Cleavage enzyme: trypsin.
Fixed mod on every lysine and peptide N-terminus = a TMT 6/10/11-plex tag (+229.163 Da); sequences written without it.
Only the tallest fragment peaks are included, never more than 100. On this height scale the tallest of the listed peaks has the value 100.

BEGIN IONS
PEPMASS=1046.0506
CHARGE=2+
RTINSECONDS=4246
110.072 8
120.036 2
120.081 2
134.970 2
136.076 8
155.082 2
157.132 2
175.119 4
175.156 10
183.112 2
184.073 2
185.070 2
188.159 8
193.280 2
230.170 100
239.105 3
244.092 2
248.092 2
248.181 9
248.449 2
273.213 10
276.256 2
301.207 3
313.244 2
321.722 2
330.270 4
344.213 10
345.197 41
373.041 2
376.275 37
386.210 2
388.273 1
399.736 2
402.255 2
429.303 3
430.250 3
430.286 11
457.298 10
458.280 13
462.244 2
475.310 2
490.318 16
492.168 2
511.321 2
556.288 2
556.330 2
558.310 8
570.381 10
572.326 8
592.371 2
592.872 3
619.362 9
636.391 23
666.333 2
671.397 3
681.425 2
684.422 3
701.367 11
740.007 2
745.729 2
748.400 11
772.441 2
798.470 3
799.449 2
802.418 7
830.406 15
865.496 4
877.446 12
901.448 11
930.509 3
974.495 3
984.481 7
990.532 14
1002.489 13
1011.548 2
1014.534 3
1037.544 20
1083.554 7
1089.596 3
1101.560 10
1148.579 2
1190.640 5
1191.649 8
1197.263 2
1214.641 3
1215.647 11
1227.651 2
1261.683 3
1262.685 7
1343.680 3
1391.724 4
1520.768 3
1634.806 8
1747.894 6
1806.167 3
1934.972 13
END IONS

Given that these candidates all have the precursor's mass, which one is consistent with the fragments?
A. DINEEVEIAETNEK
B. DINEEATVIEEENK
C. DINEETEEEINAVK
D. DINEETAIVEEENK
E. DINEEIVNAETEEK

Select B (DINEEATVIEEENK). Matched b and y fragment ions: 8 for A, 19 for B, 7 for C, 15 for D and 9 for E.

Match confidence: 99%
Peak annotations:
| m/z | ion |
|---|---|
| 376.275 | y1+ +K |
| 490.318 | y2+ +N |
| 619.362 | y3+ +E |
| 748.400 | y4+ +E |
| 877.446 | y5+ +E |
| 990.532 | y6+ +I |
| 1089.596 | y7+ +V |
| 1190.640 | y8+ +T |
| 1261.683 | y9+ +A |
| 345.197 | b1+ +D |
| 458.280 | b2+ +I |
| 572.326 | b3+ +N |
| 701.367 | b4+ +E |
| 830.406 | b5+ +E |
| 901.448 | b6+ +A |
| 1002.489 | b7+ +T |
| 1101.560 | b8+ +V |
| 1214.641 | b9+ +I |
| 1343.680 | b10+ +E |
| 984.481 | b7-H2O+ |
| 1083.554 | b8-H2O+ |
| 430.286 | a2+ |
| 802.418 | a5+ |
| 974.495 | a7+ |
| 1037.544 | precursor-NH3++ |
| 244.092 | NE internal |
| 230.170 | intact tag |